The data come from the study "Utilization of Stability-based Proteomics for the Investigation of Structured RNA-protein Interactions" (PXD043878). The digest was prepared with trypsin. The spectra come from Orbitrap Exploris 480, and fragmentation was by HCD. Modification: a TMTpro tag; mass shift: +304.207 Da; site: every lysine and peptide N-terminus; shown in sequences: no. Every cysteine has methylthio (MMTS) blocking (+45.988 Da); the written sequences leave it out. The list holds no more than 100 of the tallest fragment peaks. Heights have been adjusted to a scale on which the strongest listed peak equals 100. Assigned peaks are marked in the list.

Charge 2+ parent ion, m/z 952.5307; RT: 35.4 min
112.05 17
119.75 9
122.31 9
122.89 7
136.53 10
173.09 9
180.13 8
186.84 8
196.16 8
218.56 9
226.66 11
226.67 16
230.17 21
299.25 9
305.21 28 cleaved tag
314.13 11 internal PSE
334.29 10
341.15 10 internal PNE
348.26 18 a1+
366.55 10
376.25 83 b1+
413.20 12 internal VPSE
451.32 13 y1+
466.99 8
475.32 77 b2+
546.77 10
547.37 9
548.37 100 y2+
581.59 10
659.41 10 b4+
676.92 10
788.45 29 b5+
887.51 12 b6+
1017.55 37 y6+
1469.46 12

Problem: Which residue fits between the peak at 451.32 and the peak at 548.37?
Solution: A gap of 97.05 fits proline (P), residue mass 97.05.

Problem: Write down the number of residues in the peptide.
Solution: 12 residues in total.

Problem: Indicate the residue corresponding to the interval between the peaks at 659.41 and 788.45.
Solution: The difference is 129.04, which corresponds to glutamate (E), residue mass 129.04.

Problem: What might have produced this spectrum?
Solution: AVPSEVPNEEPK
Certainty: 99%

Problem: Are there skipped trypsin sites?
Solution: No site was missed.

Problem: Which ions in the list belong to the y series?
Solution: y1, y2 and y6.